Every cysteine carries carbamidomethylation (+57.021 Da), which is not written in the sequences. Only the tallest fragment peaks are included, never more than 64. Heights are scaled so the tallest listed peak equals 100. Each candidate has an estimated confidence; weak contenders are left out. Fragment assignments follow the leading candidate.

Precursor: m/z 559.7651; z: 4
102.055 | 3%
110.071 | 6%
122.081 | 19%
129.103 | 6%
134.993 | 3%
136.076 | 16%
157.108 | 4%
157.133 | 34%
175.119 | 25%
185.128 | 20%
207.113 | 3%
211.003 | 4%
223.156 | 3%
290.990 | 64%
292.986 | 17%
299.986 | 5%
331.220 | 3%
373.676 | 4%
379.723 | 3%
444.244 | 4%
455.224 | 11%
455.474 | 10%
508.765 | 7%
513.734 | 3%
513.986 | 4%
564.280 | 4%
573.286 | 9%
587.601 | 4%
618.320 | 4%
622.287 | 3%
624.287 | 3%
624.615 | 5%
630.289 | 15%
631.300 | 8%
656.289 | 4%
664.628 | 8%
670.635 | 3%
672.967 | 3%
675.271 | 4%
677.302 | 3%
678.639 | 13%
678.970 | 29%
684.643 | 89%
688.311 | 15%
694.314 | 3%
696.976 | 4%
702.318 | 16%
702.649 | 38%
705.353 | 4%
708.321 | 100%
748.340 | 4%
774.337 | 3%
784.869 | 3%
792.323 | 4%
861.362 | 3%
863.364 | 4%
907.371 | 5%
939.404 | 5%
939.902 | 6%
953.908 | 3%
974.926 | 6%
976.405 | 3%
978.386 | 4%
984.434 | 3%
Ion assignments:
175.119  y(1) +R
331.220  y(2) +R
379.723  y(6) 2+
444.244  y(7) 2+ +E
508.765  y(8) 2+ +E
573.286  y(9) 2+ +E
688.311  y(11) 2+ +DD
587.601  y(14) 3+ +RND
630.289  y(15) 3+ +Q
684.643  y(16) 3+ +Y
513.734  y(16) 4+
708.321  y(17) 3+ +A
185.128  b(2) +IA
157.108  y(1)-H2O
564.280  y(9)-H2O 2+
622.287  y(10)-NH3 2+
157.133  a(2)
102.055  immonium E
136.076  immonium Y
513.986  y(16) 4+ M+1
Peptide: IAYQRNDDDEEEAARERR (secure, 99%)
Elemental formula: C89H142N32O36
Calculated mass: 2235.0264 Da
Explained intensity: 50%
From protein: Caldesmon (CALD1, Q05682)
Organism: Homo sapiens
Precursor neutral mass: 2235.031 Da

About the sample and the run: The sample comes from Homo sapiens. Sample conditions: run type: fraction series; material: ureter tissue; clinical group: healthy; extract: whole tissue protein extract, OFFGel isoelectric focusing prefractionation, tryptic digest; method: Q Exactive, 120 min reversed-phase gradient, DDA; fraction: OFFGel fraction 2. The enzyme used for digestion was trypsin. Ions fragmented via HCD.